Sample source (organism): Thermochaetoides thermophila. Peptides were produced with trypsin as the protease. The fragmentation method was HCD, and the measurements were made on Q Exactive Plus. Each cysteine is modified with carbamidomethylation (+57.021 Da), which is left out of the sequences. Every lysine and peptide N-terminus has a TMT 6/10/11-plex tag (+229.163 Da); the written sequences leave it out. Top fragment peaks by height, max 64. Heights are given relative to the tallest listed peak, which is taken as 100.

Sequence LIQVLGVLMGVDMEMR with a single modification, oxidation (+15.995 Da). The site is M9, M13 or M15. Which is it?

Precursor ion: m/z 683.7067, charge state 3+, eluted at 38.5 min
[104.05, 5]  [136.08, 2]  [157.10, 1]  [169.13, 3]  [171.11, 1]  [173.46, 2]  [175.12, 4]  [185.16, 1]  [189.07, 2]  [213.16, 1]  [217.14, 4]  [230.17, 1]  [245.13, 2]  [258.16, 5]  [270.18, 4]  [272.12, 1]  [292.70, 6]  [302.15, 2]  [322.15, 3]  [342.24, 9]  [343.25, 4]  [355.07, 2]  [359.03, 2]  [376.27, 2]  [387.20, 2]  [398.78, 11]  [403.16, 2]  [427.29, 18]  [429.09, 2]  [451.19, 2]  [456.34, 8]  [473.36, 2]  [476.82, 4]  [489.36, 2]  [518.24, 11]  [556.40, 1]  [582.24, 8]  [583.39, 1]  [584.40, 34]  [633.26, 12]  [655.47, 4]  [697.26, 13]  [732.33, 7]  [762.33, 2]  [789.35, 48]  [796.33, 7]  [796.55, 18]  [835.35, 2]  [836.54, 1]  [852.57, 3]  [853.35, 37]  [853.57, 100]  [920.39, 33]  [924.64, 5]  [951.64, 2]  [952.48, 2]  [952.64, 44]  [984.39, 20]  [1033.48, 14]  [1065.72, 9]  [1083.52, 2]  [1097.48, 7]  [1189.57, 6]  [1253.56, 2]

ion(s): y2 at 322.15 and y3 at 451.19 | fits: M15 | does not fit: M13. With the modification on M15 there is a fit to y4 at 582.24, y5 at 697.26 and y7 at 853.35; with it on M9 there is not. M15 is the modified position, so the peptide reads LIQVLGVLMGVDMEM[+15.9949]R.

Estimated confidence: 0.99
Marked peaks:
- 104.05: imm. M
- 157.10: internal-GV
- 171.11: internal-LG
- 175.12: y1
- 185.16: internal-VL-CO
- 189.07: internal-MG
- 213.16: internal-VL
- 217.14: internal-LM-CO
- 230.17: intact tag
- 245.13: internal-LM
- 258.16: y2-CH4SO
- 270.18: internal-VLG
- 272.12: internal-GVD
- 302.15: internal-LMG
- 322.15: y2
- 343.25: b1
- 387.20: y3-CH4SO
- 403.16: internal-MGVD
- 451.19: y3
- 456.34: b2
- 518.24: y4-CH4SO
- 556.40: a3
- 582.24: y4
- 584.40: b3
- 633.26: y5-CH4SO
- 697.26: y5
- 732.33: y6-CH4SO
- 789.35: y7-CH4SO
- 796.33: y6
- 796.55: b5
- 835.35: y7-H2O
- 836.54: b6-NH3
- 853.35: y7
- 853.57: b6
- 920.39: y8-CH4SO
- 924.64: a7
- 952.64: b7
- 984.39: y8
- 1033.48: y9-CH4SO
- 1065.72: b8
- 1097.48: y9
- 1189.57: y11-CH4SO
- 1253.56: y11